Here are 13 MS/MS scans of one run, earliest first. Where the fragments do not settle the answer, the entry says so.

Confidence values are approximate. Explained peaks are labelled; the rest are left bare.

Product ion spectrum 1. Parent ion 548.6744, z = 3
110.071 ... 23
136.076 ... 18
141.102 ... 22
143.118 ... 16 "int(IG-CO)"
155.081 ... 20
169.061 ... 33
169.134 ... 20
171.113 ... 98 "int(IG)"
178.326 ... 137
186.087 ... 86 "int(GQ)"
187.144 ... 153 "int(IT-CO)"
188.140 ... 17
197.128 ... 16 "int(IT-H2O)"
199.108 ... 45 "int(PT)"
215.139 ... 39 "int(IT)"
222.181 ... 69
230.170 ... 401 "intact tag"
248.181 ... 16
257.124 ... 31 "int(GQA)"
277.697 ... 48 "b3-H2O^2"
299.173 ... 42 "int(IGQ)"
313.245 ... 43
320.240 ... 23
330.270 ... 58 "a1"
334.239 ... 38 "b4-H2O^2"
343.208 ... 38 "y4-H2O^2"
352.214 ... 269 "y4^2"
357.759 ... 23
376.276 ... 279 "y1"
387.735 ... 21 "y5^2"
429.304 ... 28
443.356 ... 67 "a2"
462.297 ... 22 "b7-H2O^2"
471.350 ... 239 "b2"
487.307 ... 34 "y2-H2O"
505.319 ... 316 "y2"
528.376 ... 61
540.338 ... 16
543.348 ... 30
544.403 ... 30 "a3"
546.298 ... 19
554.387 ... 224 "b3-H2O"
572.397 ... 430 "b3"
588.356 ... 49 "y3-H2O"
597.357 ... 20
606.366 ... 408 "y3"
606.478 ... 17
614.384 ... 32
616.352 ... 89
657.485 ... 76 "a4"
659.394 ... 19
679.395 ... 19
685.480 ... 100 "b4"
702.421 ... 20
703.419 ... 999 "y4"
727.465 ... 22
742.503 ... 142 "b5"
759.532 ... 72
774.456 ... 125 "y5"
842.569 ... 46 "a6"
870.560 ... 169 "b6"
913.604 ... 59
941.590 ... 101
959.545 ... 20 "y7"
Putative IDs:
1) K(+229.16)ITIGQAPTEK(+229.16) 0.99
PTMs: a TMT 6/10/11-plex tag on K1 and a TMT 6/10/11-plex tag on K11
Formula: C68[13C]8H132N16[15N]2O21
Intensity explained: 83%
Taxon: Homo sapiens
Observed mass: 1643.001 Da
Order not fixed by the main ion series: K1-I2

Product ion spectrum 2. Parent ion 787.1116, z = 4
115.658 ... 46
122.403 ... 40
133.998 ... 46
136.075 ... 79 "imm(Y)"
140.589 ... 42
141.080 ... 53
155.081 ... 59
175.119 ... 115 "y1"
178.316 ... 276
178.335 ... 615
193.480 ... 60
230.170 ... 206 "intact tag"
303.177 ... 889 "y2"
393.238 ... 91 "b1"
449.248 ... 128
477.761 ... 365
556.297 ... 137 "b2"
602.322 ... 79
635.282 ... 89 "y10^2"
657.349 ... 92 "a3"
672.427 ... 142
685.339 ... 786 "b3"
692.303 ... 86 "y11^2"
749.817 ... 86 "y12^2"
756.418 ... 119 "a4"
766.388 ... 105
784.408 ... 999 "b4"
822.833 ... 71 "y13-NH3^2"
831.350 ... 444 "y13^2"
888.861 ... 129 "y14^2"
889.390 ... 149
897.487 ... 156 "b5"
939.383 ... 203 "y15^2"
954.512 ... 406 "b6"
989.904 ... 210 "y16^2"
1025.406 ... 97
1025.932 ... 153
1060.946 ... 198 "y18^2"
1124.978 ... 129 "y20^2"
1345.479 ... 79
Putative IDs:
1) (+229.16)-YYEVLGAAATTDYN(+0.98)NNHEGREEDQR 0.85
2) (+229.16)-YYEVLGAAATTDYNN(+0.98)NHEGREEDQR 0.10
PTMs: a TMT 6/10/11-plex tag on the N-terminus and deamidation on N14
Formula: C130[13C]4H198N37[15N]O50
Intensity explained: 69%
Taxon: Homo sapiens
Observed mass: 3144.417 Da
Order not fixed by the main ion series: N16-D23

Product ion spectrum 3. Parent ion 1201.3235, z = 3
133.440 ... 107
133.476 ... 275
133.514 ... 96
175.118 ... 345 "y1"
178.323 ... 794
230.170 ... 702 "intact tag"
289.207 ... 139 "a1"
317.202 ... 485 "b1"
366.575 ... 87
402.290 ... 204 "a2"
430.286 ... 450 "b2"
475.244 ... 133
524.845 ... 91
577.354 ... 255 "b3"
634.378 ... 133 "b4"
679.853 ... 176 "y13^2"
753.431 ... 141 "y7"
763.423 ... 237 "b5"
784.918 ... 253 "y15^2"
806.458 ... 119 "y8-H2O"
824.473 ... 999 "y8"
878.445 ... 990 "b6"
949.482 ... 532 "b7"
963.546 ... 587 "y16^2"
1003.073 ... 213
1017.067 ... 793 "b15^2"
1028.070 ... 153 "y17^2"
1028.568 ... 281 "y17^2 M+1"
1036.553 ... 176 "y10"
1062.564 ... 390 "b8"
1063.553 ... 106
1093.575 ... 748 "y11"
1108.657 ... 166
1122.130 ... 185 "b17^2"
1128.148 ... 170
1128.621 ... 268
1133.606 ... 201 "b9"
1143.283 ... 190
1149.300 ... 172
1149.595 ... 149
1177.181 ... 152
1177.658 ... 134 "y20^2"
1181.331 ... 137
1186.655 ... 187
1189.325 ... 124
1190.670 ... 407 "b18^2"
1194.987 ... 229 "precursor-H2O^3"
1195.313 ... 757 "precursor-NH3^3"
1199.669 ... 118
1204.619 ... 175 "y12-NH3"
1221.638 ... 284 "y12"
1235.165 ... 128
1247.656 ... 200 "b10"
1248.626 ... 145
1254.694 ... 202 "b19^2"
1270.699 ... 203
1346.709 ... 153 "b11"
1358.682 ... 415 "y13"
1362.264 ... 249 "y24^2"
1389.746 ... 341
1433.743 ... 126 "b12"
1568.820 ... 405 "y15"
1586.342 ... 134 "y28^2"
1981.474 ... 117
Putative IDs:
1) (+229.16)-SIFGEDALANVSIEK(+229.16)PIHQGPDAAVTGHIR as its M+1 isotope 0.99
PTMs: a TMT 6/10/11-plex tag on the N-terminus and a TMT 6/10/11-plex tag on K15
Formula: C154[13C]8H260N42[15N]2O48
Intensity explained: 74%
Taxon: Homo sapiens
Observed mass: 3600.949 Da (M+1 peak)
Order not fixed by the main ion series: P16-I17, P21-D22, A24-I29

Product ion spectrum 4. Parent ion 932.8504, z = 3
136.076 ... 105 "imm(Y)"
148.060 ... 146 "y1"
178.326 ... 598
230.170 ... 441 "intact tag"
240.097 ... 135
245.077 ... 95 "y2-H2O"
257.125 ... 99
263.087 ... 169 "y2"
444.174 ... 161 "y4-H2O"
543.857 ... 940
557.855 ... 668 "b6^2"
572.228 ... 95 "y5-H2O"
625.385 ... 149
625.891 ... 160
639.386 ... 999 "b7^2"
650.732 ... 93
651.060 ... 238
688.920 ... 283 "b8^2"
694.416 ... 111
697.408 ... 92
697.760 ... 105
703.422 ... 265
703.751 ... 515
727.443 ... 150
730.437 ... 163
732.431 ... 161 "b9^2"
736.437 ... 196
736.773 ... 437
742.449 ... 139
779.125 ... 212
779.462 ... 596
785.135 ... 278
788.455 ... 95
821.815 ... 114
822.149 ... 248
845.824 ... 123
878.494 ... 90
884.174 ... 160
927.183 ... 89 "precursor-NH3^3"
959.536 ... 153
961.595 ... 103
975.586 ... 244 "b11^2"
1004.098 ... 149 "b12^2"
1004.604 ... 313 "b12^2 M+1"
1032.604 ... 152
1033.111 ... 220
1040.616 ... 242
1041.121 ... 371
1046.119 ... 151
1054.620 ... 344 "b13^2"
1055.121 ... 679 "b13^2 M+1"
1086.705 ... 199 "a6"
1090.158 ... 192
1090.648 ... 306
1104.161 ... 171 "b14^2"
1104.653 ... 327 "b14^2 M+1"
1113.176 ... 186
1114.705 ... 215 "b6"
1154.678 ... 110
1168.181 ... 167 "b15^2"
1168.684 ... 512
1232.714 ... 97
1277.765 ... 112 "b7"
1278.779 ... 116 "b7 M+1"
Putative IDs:
1) (+229.16)-K(+229.16)FLD(-18.01)GIYVSEK(+229.16)GTVQQADE 0.85
2) something else 0.15
PTMs: a TMT 6/10/11-plex tag on the N-terminus, a TMT 6/10/11-plex tag on K1, dehydration on D4 and a TMT 6/10/11-plex tag on K11
Formula: C118[13C]12H205N26[15N]3O38
Intensity explained: 41%
Taxon: Homo sapiens
Observed mass: 2795.529 Da
Order not fixed by the main ion series: K1-I6, E10-K11, Q16-A17

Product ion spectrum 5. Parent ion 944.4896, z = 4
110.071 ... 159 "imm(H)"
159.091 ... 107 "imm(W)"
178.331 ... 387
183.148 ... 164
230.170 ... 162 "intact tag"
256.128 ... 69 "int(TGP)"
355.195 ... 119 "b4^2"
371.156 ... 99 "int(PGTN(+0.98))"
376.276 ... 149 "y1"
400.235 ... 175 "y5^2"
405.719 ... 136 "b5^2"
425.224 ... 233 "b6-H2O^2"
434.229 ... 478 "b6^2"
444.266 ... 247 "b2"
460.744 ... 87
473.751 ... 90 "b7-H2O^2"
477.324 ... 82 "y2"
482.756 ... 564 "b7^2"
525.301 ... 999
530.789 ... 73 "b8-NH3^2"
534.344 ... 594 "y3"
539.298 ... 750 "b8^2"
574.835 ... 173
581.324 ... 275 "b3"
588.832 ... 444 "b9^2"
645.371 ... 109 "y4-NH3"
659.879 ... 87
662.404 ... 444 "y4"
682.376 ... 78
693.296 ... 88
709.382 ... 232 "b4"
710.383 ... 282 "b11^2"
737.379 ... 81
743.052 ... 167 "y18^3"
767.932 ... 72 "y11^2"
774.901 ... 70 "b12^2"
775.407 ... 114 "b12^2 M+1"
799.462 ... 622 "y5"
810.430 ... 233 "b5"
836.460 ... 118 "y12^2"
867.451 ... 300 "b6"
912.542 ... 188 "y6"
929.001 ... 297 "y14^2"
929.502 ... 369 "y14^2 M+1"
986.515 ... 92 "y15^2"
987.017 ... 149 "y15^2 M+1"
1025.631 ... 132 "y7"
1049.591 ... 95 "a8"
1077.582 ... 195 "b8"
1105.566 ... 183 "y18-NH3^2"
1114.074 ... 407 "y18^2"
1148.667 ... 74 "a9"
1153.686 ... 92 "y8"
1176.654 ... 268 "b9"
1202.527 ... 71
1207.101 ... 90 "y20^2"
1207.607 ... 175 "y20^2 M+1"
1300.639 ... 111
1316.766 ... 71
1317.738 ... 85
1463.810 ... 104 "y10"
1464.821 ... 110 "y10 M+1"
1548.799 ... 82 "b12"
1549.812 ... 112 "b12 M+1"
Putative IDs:
1) (+229.16)-VDHQTGPIVWGEPGTN(+0.98)GQHAFYQLIHQGTK(+229.16) 0.98
PTMs: a TMT 6/10/11-plex tag on the N-terminus, deamidation on N16 and a TMT 6/10/11-plex tag on K30
Formula: C165[13C]8H258N44[15N]2O49
Intensity explained: 82%
Taxon: Homo sapiens
Observed mass: 3773.929 Da
Order not fixed by the main ion series: V1-D2, P13-T15, G17-Q18, F21-Y22

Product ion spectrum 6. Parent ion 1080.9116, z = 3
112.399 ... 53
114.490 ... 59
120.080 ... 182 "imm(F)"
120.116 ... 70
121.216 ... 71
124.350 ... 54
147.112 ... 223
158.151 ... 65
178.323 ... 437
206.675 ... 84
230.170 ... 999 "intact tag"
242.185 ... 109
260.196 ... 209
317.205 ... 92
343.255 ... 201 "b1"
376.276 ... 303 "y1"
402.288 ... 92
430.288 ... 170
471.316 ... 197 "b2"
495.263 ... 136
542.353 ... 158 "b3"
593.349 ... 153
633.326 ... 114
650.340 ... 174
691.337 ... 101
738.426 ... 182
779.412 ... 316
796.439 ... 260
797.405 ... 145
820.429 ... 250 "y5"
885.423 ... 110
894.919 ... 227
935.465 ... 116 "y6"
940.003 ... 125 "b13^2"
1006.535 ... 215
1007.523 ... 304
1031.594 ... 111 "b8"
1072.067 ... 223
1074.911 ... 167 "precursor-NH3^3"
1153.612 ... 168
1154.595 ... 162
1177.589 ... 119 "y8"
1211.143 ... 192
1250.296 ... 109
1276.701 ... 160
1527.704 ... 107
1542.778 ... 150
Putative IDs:
1) (+229.16)-LQAFSAAIESC(+57.02)NK(+229.16)ALELDSNNEK(+229.16) as its M+1 isotope 0.90
PTMs: a TMT 6/10/11-plex tag on the N-terminus, carbamidomethylation on C11, a TMT 6/10/11-plex tag on K13 and a TMT 6/10/11-plex tag on K23
Formula: C131[13C]12H234N33[15N]3O46S
Intensity explained: 35%
Taxon: Homo sapiens
Observed mass: 3239.713 Da (M+1 peak)
Order not fixed by the main ion series: F4-I8, E9-K13, A14-L15, E16-L17, S19-E22

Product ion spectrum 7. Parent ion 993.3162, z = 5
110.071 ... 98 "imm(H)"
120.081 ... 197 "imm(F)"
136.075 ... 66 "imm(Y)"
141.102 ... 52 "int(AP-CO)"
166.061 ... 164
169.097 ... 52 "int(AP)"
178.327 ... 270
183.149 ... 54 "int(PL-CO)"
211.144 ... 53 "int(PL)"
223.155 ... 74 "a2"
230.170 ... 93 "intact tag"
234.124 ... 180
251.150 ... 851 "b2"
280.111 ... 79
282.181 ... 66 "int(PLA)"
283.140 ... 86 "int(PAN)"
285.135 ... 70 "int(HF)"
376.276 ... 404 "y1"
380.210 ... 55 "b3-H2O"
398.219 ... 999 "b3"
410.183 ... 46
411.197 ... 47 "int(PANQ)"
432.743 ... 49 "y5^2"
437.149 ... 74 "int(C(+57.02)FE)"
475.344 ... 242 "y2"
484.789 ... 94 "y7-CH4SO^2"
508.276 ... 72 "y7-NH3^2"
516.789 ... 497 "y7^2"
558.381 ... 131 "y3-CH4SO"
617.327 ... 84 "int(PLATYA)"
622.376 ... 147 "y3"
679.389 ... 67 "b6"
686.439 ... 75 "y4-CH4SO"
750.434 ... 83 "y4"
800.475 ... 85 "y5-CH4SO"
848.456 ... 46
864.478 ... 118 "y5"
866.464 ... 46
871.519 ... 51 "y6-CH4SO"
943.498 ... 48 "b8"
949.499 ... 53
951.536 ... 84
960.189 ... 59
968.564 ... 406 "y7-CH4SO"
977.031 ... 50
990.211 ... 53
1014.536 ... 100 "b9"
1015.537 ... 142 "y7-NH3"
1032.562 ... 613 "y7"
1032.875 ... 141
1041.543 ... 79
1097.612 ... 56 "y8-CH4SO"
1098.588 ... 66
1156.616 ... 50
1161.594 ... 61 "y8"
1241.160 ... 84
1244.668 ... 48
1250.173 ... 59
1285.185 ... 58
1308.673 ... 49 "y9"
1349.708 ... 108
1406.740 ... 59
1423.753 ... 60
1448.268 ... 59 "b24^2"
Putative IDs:
1) IHFPLATYAPVISAEK(+229.16)AYHEQLSVAEITNAC(+57.02)FEPANQM(+15.99)VK(+229.16) 0.90
PTMs: a TMT 6/10/11-plex tag on K16, carbamidomethylation on C31, oxidation on M38 and a TMT 6/10/11-plex tag on K40
Formula: C219[13C]8H351N53[15N]2O65S2
Intensity explained: 78%
Observed mass: 4961.545 Da
Order not fixed by the main ion series: I1-H2, P4-A6, T7-Y8, P10-V24, A25-C31, P34-A35

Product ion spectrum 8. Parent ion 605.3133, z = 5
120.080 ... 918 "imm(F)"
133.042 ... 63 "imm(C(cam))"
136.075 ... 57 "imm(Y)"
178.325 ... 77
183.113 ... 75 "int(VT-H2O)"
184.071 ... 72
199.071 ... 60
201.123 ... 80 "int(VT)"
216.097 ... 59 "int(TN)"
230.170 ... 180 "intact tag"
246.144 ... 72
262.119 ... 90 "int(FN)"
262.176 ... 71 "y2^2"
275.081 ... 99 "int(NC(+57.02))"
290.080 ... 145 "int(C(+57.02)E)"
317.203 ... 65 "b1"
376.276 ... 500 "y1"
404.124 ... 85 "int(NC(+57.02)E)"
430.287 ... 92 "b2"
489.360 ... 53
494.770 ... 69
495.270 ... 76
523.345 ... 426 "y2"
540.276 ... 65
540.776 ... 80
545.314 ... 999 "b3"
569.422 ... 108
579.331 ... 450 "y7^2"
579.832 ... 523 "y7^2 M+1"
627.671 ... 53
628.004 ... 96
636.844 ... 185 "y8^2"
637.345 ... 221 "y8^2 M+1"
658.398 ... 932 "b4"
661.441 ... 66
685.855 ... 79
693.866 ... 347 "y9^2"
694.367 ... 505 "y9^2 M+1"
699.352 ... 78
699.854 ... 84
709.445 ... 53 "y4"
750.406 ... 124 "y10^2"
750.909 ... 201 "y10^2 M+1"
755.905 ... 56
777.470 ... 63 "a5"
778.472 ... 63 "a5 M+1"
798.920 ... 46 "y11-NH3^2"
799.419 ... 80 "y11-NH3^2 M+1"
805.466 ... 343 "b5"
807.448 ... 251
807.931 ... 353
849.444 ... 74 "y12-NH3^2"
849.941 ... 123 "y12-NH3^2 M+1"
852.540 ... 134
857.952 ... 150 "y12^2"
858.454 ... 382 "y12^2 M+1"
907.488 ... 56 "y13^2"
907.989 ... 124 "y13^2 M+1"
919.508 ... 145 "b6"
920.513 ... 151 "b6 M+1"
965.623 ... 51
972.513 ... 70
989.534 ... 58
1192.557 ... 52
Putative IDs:
1) (+229.16)-SLDLFNC(+57.02)EVTNLNDYRESVFK(+229.16) as its M+1 isotope 0.99
PTMs: a TMT 6/10/11-plex tag on the N-terminus, carbamidomethylation on C7 and a TMT 6/10/11-plex tag on K21
Formula: C128[13C]8H211N31[15N]2O42S
Intensity explained: 81%
Taxon: Homo sapiens
Observed mass: 3021.530 Da (M+1 peak)
Order not fixed by the main ion series: C7-E8, T10-N11, Y15-E17, S18-V19

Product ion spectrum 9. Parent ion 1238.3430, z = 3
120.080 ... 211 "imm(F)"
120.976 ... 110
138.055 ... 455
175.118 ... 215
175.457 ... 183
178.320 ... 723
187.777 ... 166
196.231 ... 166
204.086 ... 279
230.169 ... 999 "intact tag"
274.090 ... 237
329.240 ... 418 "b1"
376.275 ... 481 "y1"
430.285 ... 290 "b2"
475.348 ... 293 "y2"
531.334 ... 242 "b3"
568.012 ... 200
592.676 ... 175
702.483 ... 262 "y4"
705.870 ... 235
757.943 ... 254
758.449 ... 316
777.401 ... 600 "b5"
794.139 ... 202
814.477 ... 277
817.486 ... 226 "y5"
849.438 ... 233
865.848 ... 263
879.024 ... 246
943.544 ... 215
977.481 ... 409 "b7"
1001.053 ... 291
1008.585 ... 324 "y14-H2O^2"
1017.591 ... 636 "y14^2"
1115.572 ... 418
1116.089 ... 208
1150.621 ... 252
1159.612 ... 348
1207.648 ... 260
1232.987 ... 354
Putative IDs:
1) (+229.16)-VTTMDAELEFAIQPN(+0.98)TTGK(+229.16)QLFDQVVK(+229.16) as its M+1 isotope 0.65
2) (+229.16)-VTTMDAELEFAIQPNTTGK(+229.16)Q(+0.98)LFDQVVK(+229.16) as its M+1 isotope 0.20
Observed mass: 3712.007 Da (M+1 peak)

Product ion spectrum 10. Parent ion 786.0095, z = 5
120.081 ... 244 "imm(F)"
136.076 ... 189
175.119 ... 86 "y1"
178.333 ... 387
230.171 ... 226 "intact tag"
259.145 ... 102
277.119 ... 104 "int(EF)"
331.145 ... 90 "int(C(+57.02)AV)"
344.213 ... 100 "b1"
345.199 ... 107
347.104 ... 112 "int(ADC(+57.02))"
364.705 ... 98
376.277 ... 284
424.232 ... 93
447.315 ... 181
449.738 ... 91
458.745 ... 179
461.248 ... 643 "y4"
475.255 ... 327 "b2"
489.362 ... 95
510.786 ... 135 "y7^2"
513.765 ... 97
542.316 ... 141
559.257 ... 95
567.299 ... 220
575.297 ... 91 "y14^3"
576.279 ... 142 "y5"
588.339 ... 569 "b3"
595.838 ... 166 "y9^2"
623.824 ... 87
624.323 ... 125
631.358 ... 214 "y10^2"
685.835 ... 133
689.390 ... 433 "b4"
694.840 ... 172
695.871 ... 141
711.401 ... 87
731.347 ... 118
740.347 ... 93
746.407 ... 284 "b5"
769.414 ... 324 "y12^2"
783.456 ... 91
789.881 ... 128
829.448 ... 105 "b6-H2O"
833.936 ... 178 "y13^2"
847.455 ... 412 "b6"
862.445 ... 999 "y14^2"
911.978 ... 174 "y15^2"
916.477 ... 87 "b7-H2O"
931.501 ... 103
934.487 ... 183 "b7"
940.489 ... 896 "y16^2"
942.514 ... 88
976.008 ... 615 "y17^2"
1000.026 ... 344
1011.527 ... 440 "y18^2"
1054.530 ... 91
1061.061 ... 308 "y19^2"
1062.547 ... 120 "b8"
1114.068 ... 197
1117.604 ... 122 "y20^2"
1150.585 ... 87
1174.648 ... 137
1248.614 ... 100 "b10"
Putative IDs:
1) (+229.16)-NMITGTSQADC(+57.02)AVLIVAAGVGEFEAGISK(+229.16)N(+0.98)GQTR as its M+1 isotope 0.90
PTMs: a TMT 6/10/11-plex tag on the N-terminus, carbamidomethylation on C11, a TMT 6/10/11-plex tag on K29 and deamidation on N30
Formula: C161[13C]8H280N44[15N]2O56S2
Intensity explained: 66%
Observed mass: 3925.011 Da (M+1 peak)
Order not fixed by the main ion series: A9-D10, C11-L14, F23-E24, G26-I27, S28-K29, G31-T33

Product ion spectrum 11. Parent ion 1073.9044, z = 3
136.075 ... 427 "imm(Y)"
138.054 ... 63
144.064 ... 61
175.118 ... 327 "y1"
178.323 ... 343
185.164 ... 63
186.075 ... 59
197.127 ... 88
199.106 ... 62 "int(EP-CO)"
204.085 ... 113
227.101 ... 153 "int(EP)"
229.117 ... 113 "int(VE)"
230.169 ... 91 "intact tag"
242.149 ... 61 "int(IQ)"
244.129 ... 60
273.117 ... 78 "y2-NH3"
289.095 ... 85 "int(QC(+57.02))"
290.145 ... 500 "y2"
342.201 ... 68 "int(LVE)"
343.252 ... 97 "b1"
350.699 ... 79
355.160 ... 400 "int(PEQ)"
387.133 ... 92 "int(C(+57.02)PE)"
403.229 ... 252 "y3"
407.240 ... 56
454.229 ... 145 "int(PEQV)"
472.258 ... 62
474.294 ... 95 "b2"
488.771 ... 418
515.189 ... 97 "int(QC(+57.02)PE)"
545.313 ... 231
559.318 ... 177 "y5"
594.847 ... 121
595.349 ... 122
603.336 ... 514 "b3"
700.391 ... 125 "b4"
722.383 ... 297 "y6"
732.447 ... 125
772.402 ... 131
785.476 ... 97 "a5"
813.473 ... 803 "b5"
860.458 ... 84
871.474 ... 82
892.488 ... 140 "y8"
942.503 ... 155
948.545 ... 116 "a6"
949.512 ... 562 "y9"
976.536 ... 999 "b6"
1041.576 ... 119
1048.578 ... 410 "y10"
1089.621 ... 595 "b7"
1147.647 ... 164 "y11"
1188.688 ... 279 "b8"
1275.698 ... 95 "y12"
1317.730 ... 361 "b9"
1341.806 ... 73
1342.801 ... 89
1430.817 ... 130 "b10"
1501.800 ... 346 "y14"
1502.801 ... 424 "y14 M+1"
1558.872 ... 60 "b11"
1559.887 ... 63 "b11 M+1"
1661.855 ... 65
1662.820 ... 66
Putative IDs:
1) (+229.16)-LMEPIYLVEIQC(+57.02)PEQVVGGIYGVLN(+0.98)R 0.99
PTMs: a TMT 6/10/11-plex tag on the N-terminus, carbamidomethylation on C12 and deamidation on N25
Formula: C143[13C]4H236N33[15N]O42S2
Intensity explained: 77%
Taxon: Homo sapiens
Observed mass: 3218.691 Da
Order not fixed by the main ion series: P13-E14, G19-I20, G22-V23

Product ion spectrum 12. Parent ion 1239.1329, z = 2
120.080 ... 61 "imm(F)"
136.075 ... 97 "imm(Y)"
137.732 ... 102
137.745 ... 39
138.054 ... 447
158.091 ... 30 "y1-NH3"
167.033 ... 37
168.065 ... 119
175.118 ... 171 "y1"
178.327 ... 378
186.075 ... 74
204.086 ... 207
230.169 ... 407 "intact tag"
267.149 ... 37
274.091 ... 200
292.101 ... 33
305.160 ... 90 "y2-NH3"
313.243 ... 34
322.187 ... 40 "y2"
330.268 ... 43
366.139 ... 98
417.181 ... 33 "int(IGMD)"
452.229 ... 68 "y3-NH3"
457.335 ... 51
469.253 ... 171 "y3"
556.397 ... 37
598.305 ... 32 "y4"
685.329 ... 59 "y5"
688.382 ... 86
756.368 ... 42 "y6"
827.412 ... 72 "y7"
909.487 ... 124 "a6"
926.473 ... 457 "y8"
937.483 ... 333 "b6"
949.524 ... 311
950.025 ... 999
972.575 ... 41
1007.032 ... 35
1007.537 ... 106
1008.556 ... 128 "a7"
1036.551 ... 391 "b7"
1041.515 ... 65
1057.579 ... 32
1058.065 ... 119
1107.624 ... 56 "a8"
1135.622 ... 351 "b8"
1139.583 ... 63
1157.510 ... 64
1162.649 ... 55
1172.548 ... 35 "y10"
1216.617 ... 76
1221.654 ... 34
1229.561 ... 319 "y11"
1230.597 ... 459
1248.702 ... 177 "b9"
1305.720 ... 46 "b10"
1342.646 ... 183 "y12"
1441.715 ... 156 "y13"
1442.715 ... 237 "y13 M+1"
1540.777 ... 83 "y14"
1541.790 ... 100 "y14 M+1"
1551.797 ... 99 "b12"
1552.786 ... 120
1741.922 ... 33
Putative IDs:
1) (+229.16)-AGYTDK(+72.02)VVIGMDVAASEFFR 0.75
2) something else 0.25
Observed mass: 2476.251 Da

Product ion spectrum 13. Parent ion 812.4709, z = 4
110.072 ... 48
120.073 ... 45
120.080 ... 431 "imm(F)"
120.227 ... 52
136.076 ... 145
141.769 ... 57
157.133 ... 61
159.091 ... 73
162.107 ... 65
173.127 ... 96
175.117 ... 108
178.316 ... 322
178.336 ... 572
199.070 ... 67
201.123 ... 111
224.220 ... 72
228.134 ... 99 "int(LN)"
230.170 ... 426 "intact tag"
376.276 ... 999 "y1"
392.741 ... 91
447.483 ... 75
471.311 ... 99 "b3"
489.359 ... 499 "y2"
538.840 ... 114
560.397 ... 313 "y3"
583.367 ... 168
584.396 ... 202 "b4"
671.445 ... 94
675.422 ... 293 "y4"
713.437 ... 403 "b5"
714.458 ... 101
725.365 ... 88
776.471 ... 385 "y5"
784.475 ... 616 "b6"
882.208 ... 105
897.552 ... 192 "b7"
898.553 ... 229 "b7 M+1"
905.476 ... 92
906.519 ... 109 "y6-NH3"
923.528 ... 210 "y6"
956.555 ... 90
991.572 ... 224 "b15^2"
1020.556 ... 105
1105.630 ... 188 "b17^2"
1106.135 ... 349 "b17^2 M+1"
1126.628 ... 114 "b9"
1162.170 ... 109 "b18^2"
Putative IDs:
1) (+229.16)-VAAIEALNDGELQK(+229.16)AIDLFTDAIK(+229.16) as its M+1 isotope 0.99
PTMs: a TMT 6/10/11-plex tag on the N-terminus, a TMT 6/10/11-plex tag on K14 and a TMT 6/10/11-plex tag on K24
Formula: C138[13C]12H248N31[15N]3O44
Intensity explained: 68%
Observed mass: 3245.854 Da (M+1 peak)
Order not fixed by the main ion series: V1-A3, N8-D9, G10-A15, I16-D17

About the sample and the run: The biological material was derived from Homo sapiens. The protease used was trypsin. Mass spectrometer Orbitrap Fusion Lumos, fragmentation HCD.